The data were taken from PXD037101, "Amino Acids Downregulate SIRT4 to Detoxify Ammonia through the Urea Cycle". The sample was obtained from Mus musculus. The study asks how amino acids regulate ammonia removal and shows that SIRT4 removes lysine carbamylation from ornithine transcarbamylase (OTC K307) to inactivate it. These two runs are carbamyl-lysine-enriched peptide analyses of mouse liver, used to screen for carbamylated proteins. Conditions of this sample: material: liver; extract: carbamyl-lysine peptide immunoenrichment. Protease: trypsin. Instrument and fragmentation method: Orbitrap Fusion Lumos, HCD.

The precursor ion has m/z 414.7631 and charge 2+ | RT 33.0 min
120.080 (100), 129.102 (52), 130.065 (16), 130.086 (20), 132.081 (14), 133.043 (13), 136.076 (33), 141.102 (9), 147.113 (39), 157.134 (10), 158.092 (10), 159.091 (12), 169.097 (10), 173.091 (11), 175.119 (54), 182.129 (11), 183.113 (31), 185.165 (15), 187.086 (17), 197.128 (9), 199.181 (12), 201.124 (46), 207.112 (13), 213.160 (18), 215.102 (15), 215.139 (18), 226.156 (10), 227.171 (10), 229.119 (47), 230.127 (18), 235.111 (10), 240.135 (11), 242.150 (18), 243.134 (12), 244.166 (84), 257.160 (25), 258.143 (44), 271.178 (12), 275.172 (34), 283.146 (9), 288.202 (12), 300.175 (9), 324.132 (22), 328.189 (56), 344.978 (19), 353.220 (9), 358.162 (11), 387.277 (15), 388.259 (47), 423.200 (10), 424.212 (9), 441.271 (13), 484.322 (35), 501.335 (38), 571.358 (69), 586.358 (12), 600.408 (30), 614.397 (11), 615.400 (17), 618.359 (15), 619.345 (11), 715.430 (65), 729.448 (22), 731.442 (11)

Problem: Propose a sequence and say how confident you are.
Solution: LDVLLQK
Match confidence: 99%

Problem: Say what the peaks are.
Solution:
m/z 715.430: y6
m/z 328.189: b3
m/z 129.102: y1-H2O
m/z 388.259: y3
m/z 229.119: b2
m/z 201.124: a2
m/z 258.143: y2-NH3
m/z 147.113: y1
m/z 501.335: y4
m/z 484.322: y4-NH3
m/z 275.172: y2
m/z 600.408: y5
m/z 257.160: y2-H2O
m/z 130.086: y1-NH3
m/z 441.271: b4

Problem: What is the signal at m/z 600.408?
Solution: The peak at m/z 600.408 belongs to y5, i.e. the last 5 residues (VLLQK), charge 1+.

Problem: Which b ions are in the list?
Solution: b2, b3 and b4.

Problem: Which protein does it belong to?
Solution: Regulator of microtubule dynamics protein 2 (Rmdn2, Q8BSE0), residues 179 to 185.